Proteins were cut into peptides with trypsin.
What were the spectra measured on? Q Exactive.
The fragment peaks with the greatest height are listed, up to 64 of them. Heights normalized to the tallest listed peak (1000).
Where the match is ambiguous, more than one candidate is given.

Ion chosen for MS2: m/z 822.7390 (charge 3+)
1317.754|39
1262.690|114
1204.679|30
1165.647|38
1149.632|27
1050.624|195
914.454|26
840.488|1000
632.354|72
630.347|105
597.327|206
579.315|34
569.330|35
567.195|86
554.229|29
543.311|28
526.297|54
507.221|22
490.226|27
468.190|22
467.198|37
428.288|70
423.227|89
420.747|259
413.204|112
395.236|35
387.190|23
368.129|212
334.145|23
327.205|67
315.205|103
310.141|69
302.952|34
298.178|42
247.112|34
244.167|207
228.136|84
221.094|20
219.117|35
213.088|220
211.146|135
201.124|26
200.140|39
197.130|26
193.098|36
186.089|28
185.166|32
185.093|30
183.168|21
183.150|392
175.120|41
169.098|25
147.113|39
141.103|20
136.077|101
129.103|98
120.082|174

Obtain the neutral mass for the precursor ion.
2465.195 Da [(m/z − 1.00728) × 3].

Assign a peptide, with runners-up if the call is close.
GYM[+15.9949]VSFGQSSGSPDPIPLSDLAPK
Assignment confidence: confident, 99%

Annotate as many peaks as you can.
ion	m/z
imm(F)	120.082
y1-H2O	129.103
imm(Y)	136.077
internal-AP-CO	141.103
y1	147.113
internal-AP	169.098
internal-PI-CO	183.150
internal-SP	185.093
internal-GQ	186.089
a2	193.098
internal-LS	201.124
internal-PI	211.146
internal-PD	213.088
internal-M[+15.9949]V-CO	219.117
b2	221.094
y2	244.167
internal-M[+15.9949]V	247.112
y3-NH3	298.178
internal-PDP	310.141
y3	315.205
internal-M[+15.9949]VS	334.145
b3	368.129
internal-SDLA	387.190
internal-PLSD	413.204
y8 2+	420.747
internal-PDPI	423.227
y4	428.288
b4	467.198
y5-NH3	526.297
y5	543.311
b5	554.229
internal-PLSDLA	597.327
y6	630.347
y8	840.488
y10	1050.624
y11	1165.647
y12	1262.690